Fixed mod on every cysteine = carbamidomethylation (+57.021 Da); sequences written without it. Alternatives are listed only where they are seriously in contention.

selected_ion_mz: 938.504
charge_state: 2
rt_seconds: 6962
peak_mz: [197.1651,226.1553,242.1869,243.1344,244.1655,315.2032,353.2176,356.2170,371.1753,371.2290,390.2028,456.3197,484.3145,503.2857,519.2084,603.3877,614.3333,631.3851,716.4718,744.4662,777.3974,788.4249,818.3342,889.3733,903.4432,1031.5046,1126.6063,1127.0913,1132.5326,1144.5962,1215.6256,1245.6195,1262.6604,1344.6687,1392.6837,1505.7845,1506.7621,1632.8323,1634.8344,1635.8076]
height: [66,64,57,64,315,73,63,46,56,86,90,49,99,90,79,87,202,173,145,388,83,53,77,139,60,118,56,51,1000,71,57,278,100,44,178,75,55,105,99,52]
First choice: KLELFLPEEYPMAAPK [99%]
Mods: none | Matched intensity: 82% | Bond coverage: 9 of 15 | Protein match: Ubiquitin-conjugating enzyme E2 N (UBE2N, P61088) | Location: 53-68
Explained peaks:
- y2-18, 226.1553
- b2, 242.1869
- int LE, 243.1344
- y2, 244.1655
- y3, 315.2032
- b3-18, 353.2176
- int LEL, 356.2170
- int PMAA, 371.1753
- b3, 371.2290
- int ELF, 390.2028
- a4, 456.3197
- b4, 484.3145
- int LELF, 503.2857
- int PEEY, 519.2084
- a5, 603.3877
- y6, 614.3333
- b5, 631.3851
- a6, 716.4718
- b6, 744.4662
- y7, 777.3974
- y10, 1132.5326
- y11, 1245.6195
- b10, 1262.6604
- y12, 1392.6837
- y13, 1505.7845
- b14, 1632.8323
- y14, 1634.8344

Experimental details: Species sampled: Homo sapiens. Experimental condition: run type: fraction series; material: cell lysate tryptic digest; method: 2D SCX-RP UHPLC-MS/MS, long gradients; fraction: SCX 50 mM salt step. Acquired with HCD fragmentation.